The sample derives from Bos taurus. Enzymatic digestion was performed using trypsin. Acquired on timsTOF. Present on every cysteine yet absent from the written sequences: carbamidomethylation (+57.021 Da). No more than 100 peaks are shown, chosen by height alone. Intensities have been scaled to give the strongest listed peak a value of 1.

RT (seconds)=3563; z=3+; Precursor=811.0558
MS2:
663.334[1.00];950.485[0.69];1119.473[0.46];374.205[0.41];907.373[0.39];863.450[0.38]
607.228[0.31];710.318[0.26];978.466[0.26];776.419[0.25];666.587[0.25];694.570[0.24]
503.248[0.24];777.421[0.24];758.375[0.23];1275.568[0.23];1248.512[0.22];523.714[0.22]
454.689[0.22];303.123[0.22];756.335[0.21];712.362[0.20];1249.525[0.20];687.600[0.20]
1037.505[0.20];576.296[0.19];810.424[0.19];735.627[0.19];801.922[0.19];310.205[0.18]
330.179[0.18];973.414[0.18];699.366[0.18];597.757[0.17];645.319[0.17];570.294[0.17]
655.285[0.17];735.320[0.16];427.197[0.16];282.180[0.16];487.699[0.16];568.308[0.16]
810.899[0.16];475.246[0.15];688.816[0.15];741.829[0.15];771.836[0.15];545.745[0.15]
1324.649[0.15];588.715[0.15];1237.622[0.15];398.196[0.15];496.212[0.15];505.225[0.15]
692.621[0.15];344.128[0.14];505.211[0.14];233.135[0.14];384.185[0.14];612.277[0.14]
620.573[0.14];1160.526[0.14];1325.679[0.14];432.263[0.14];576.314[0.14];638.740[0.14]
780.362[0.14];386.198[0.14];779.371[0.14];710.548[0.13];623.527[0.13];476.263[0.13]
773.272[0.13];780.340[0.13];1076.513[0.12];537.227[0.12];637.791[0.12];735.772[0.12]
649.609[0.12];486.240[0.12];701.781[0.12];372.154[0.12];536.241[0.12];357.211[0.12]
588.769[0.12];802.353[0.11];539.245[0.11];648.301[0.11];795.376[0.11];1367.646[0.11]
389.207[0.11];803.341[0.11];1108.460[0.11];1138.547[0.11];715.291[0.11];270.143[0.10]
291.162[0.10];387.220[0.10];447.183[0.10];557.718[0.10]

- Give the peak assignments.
  - 432.263: y4
- 576.314: y6
- 663.334: y7
- 776.419: y8
- 863.450: y9
- 950.485: y10
- 1037.505: y11
- 1138.547: y12
- 1237.622: y13
- 1324.649: y14
- 712.362: y15^2+
- 607.228: b6
- 907.373: b9
- 645.319: y7-H2O
- 1275.568: b13-H2O
- 387.220: VTVS internal
- 777.421: y8 isotope

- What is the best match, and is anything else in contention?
  M(+15.99)SGDLSSNVTVSVTSSSISSGVASR - 99%
Another precursor seems to contribute: M(+15.99)LLEFTDTSYEEK [z=2] - b3 374.205, b4 503.248, y5 655.285, y6 756.335, y9 1119.473, y10 1248.512